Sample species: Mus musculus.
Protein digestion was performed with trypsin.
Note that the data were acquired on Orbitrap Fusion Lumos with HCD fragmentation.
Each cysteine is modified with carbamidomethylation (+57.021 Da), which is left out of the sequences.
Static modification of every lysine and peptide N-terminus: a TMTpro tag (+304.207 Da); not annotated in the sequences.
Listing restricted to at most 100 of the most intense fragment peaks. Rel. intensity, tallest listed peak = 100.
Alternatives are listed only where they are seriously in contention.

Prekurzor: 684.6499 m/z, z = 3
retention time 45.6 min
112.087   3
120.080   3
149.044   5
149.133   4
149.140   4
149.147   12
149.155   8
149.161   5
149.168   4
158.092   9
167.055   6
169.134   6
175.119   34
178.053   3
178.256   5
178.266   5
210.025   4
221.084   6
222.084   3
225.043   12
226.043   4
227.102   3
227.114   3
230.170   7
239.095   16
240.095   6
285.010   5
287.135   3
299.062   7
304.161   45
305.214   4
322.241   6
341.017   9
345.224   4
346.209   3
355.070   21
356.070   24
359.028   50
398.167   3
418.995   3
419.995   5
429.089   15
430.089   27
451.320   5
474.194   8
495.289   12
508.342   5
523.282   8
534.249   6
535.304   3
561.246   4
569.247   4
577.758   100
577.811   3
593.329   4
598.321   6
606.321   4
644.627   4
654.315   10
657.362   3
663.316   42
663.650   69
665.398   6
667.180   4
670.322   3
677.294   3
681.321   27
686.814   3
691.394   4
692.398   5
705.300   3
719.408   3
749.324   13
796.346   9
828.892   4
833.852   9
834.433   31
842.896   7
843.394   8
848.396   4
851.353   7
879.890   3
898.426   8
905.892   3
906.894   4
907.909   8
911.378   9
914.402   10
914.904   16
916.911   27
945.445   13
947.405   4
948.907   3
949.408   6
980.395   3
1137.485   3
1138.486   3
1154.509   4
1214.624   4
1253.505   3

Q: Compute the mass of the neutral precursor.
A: The m/z less the proton mass (1.00728), all multiplied by 3, is 2050.928 Da.

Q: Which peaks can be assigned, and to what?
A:
y1	175.119
y2	304.161
y4	534.249
y5	681.321
y6	796.346
y7	911.378
y9	1154.509
y9^2+	577.758
b1	523.282
b2	670.322
b4	898.426
y1-17	158.092
y2-17	287.135
y5-18	663.316
y9-17	1137.485
y9-17^2+	569.247
b2-64	606.321
b3-64	719.408
b4-64	834.433
a1	495.289
DSRD internal	474.194
Imm-R-17	112.087
Imm-F	120.080
intact tag	305.214
y9-17 13C	1138.486

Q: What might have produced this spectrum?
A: W(diox)M(ox)IDSRDDFTEER
Assignment confidence: 90%
Also possible: none

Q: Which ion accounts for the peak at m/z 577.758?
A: m/z 577.758 represents y9^2+, namely the last 9 residues (SRDDFTEER), charge 2+.

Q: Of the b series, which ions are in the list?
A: b1, b2 and b4.